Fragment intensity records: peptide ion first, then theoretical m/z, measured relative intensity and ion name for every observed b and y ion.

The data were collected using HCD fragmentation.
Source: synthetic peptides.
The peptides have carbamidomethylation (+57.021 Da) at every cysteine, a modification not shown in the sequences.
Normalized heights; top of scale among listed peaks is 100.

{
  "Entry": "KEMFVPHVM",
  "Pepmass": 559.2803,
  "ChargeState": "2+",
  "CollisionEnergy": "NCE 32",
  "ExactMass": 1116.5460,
  "mass_to_charge": [150.058,249.127,258.145,318.165,366.691,386.186,389.185,435.221,483.238,484.755,536.254,582.307,635.322,729.375,732.375,860.416,869.434,989.458],
  "y": [9.3,17.0,8.1,1.4,3.0,17.6,6.4,70.7,100.0,8.1,5.9,9.1,47.5,7.4,36.5,16.1,26.7,12.9],
  "ann": ["y1","y2","b2","b5^2+","b6^2+","y3","b3","b7^2+","y4","b8^2+","b4","y5","b5","y6","b6","y7","b7","y8"]
}

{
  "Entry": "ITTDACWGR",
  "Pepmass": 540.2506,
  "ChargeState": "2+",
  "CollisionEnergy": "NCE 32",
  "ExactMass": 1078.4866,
  "mass_to_charge": [175.119,215.139,232.140,418.220,578.250,649.287,764.314,865.362,966.410],
  "y": [49.7,100.0,9.5,12.2,14.6,43.3,19.6,63.9,43.9],
  "ann": ["y1","b2","y2","y3","y4","y5","y6","y7","y8"]
}

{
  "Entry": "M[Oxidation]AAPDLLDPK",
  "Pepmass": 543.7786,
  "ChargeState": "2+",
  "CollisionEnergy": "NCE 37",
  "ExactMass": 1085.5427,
  "mass_to_charge": [147.113,219.080,244.166,290.117,359.193,472.277,585.361,700.388,797.440,868.477],
  "y": [15.7,68.4,100.0,28.3,9.6,3.1,8.0,2.9,24.5,7.6],
  "ann": ["y1","b2","y2","b3","y3","y4","y5","y6","y7","y8"]
}

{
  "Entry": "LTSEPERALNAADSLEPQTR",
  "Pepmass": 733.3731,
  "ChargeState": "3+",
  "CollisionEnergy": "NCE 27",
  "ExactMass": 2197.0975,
  "mass_to_charge": [175.119,215.139,251.143,276.167,302.171,372.206,404.225,415.722,431.214,442.727,499.269,501.278,556.291,591.809,627.328,630.321,684.841,728.357,743.405,771.405,830.437,835.926,849.421,884.447,884.453,945.464,948.974,992.490,997.531,1016.501,1043.014,1087.538,1111.574,1182.611,1201.581,1253.648,1368.675,1455.707],
  "y": [3.2,31.4,12.6,2.5,1.8,1.5,3.1,1.7,13.5,1.9,2.3,100.0,12.7,22.7,6.3,56.0,10.7,19.3,25.5,2.4,36.0,2.0,3.8,75.0,75.0,54.8,13.5,79.3,9.1,18.6,17.8,5.7,7.0,6.3,4.7,5.7,3.6,3.0],
  "ann": ["y1","b2","y4^2+","y2","b3","y6^2+","y3","y7^2+","b4","b8^2+","b9^2+","y4","b10^2+","b11^2+","b12^2+","y5","b13^2+","b14^2+","y6","y14^2+","y7","y15^2+","b16^2+","b8","y16^2+","y8","y17^2+","y18^2+","b9","y9","y19^2+","y10","b10","b11","y11","b12","b13","b14"]
}

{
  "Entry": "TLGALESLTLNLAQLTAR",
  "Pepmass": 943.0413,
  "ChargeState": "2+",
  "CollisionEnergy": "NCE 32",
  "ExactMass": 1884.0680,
  "mass_to_charge": [175.119,215.139,343.198,456.282,460.288,659.383,785.440,886.510,999.595,1100.642,1213.726,1300.758,1429.801],
  "y": [34.5,19.1,35.7,20.4,16.1,24.4,20.5,43.3,100.0,90.9,54.7,69.1,61.3],
  "ann": ["y1","b2","b4","b5","y4","y6","b8","y8","y9","y10","y11","y12","y13"]
}

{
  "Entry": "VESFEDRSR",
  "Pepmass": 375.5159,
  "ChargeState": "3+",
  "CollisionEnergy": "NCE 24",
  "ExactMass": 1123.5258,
  "mass_to_charge": [175.119,209.630,229.118,262.151,267.143,316.150,331.664,405.199,418.252,448.715,513.236,533.279,662.322],
  "y": [1.0,6.1,8.6,0.9,5.0,0.2,1.5,4.0,1.5,100.0,75.3,0.5,0.5],
  "ann": ["y1","y3^2+","b2","y2","y4^2+","b3","y5^2+","y6^2+","y3","y7^2+","y8^2+","y4","y5"]
}